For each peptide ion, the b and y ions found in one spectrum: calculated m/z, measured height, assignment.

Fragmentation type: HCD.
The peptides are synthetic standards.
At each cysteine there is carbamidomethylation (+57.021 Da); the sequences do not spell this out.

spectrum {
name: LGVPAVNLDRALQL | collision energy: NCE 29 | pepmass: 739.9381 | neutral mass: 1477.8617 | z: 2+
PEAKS
#1 132.102 1 [y1]
#2 171.113 6 [b2]
#3 260.160 9 [y2]
#4 270.181 7 [b3]
#5 367.234 1 [b4]
#6 373.245 1 [y3]
#7 438.271 6 [b5]
#8 537.340 3 [b6]
#9 553.819 1 [b11++]
#10 600.383 4 [y5]
#11 605.351 100 [y11++]
#12 654.885 5 [y12++]
#13 674.391 3 [b13++]
#14 715.410 8 [y6]
#15 828.494 7 [y7]
#16 942.537 27 [y8]
#17 1041.605 15 [y9]
#18 1106.632 2 [b11]
#19 1112.642 9 [y10]
#20 1209.695 41 [y11]
#21 1219.716 8 [b12]
}

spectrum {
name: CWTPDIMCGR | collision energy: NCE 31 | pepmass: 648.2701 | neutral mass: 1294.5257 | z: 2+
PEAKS
#1 175.119 3 [y1]
#2 347.117 27 [b2]
#3 392.171 4 [y3]
#4 424.691 9 [y7++]
#5 448.165 19 [b3]
#6 475.215 3 [y8++]
#7 523.212 10 [y4]
#8 636.296 21 [y5]
#9 751.323 8 [y6]
#10 848.375 100 [y7]
#11 949.423 45 [y8]
#12 1135.502 2 [y9]
}

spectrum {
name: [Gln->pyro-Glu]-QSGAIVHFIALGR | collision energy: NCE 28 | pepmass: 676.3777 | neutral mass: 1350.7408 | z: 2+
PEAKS
#1 175.119 6 [y1]
#2 232.140 13 [y2]
#3 327.130 50 [b4]
#4 345.224 9 [y3]
#5 407.240 50 [y7++]
#6 416.262 30 [y4]
#7 440.214 66 [b5]
#8 456.774 28 [y8++]
#9 513.316 13 [y9++]
#10 529.346 34 [y5]
#11 539.282 16 [b6]
#12 548.835 4 [y10++]
#13 577.346 6 [y11++]
#14 813.473 100 [y7]
#15 823.410 17 [b8]
#16 912.541 48 [y8]
#17 936.494 12 [b9]
#18 1007.531 8 [b10]
#19 1025.625 5 [y9]
#20 1120.615 5 [b11]
#21 1177.636 2 [b12]
}

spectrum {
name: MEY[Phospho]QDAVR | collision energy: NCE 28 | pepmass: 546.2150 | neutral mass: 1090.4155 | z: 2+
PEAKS
#1 175.119 21 [y1]
#2 261.090 34 [b2]
#3 274.187 11 [y2]
#4 345.224 23 [y3]
#5 460.251 23 [y4]
#6 480.695 11 [y7++]
#7 504.120 16 [b3]
#8 588.310 24 [y5]
#9 632.179 2 [b4]
#10 747.206 4 [b5]
#11 818.243 2 [b6]
#12 831.340 100 [y6]
#13 960.382 49 [y7]
}

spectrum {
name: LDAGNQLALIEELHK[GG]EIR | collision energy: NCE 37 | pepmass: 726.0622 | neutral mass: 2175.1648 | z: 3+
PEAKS
#1 175.119 24 [y1]
#2 229.118 88 [b2]
#3 288.203 34 [y2]
#4 300.155 5 [b3]
#5 357.177 5 [b4]
#6 398.725 15 [y5++]
#7 417.246 21 [y3]
#8 455.267 6 [y6++]
#9 471.220 8 [b5]
#10 519.788 7 [y7++]
#11 584.309 15 [y8++]
#12 599.278 8 [b6]
#13 640.852 31 [y9++]
#14 659.383 46 [y4]
#15 697.394 23 [y10++]
#16 732.912 30 [y11++]
#17 783.400 4 [b8]
#18 789.454 11 [y12++]
#19 796.442 78 [y5]
#20 909.526 48 [y6]
#21 939.016 3 [y15++]
#22 1038.569 51 [y7]
#23 1167.612 100 [y8]
#24 1280.696 68 [y9]
#25 1393.780 45 [y10]
#26 1464.817 37 [y11]
#27 1577.901 11 [y12]
}

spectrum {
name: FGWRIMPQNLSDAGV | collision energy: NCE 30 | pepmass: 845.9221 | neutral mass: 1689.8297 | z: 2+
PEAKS
#1 118.086 6 [y1]
#2 175.108 10 [y2]
#3 246.145 8 [y3]
#4 448.204 6 [y5]
#5 508.760 4 [b8++]
#6 547.278 9 [b4]
#7 565.782 28 [b9++]
#8 622.324 16 [b10++]
#9 660.362 11 [b5]
#10 665.840 6 [b11++]
#11 723.353 5 [b12++]
#12 758.872 6 [b13++]
#13 787.383 4 [b14++]
#14 791.402 100 [b6]
#15 803.389 3 [y8]
#16 900.442 18 [y9]
#17 1016.513 17 [b8]
#18 1130.556 19 [b9]
#19 1243.641 14 [b10]
#20 1330.672 8 [b11]
#21 1445.699 8 [b12]
}

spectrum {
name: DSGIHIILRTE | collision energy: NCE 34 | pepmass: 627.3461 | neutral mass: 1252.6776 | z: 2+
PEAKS
#1 148.060 4 [y1]
#2 203.066 4 [b2]
#3 249.108 6 [y2]
#4 260.088 14 [b3]
#5 373.172 5 [b4]
#6 405.209 13 [y3]
#7 441.264 100 [y7++]
#8 497.806 5 [y8++]
#9 503.296 8 [b9++]
#10 510.231 35 [b5]
#11 518.293 22 [y4]
#12 526.317 10 [y9++]
#13 553.819 3 [b10++]
#14 569.833 25 [y10++]
#15 623.315 13 [b6]
#16 631.377 64 [y5]
#17 736.399 4 [b7]
#18 744.461 50 [y6]
#19 849.483 1 [b8]
#20 881.520 37 [y7]
#21 1051.626 2 [y9]
}

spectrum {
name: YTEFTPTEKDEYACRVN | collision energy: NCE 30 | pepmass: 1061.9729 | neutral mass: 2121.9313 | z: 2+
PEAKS
#1 265.118 32 [b2]
#2 388.230 8 [y3]
#3 394.161 40 [b3]
#4 541.229 16 [b4]
#5 548.261 13 [y4]
#6 619.298 16 [y5]
#7 642.277 22 [b5]
#8 692.812 7 [y11++]
#9 741.338 84 [y12++]
#10 782.361 19 [y6]
#11 791.862 26 [y13++]
#12 865.396 12 [y14++]
#13 911.404 33 [y7]
#14 929.917 14 [y15++]
#15 946.412 9 [b15++]
#16 980.441 9 [y16++]
#17 995.946 7 [b16++]
#18 1026.431 29 [y8]
#19 1154.526 26 [y9]
#20 1212.542 8 [b10]
#21 1283.568 12 [y10]
#22 1341.584 4 [b11]
#23 1384.616 9 [y11]
#24 1481.669 100 [y12]
#25 1582.717 12 [y13]
}

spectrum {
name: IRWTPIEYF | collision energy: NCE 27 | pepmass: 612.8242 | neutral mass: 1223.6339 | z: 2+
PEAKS
#1 166.086 34 [y1]
#2 270.192 2 [b2]
#3 327.690 2 [b5++]
#4 329.150 32 [y2]
#5 384.232 2 [b6++]
#6 448.753 11 [b7++]
#7 458.192 2 [y3]
#8 530.285 8 [b8++]
#9 557.319 13 [b4]
#10 668.329 6 [y5]
#11 767.456 24 [b6]
#12 896.499 100 [b7]
#13 1059.562 28 [b8]
}

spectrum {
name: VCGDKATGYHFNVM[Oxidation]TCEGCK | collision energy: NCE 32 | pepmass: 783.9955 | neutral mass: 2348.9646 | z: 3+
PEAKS
#1 147.113 46 [y1]
#2 260.106 57 [b2]
#3 307.143 23 [y2]
#4 364.165 42 [y3]
#5 432.155 25 [b4]
#6 493.208 18 [y4]
#7 545.243 75 [b10++]
#8 618.777 33 [b11++]
#9 631.287 19 [b6]
#10 653.238 28 [y5]
#11 675.798 100 [b12++]
#12 699.784 25 [y11++]
#13 754.286 35 [y6]
#14 860.350 24 [y14++]
#15 895.868 36 [y15++]
#16 901.321 39 [y7]
#17 952.419 47 [b9]
#18 959.916 19 [y16++]
#19 1000.390 25 [y8]
#20 1045.940 60 [y18++]
#21 1114.433 46 [y9]
#22 1125.955 17 [y19++]
#23 1261.501 45 [y10]
}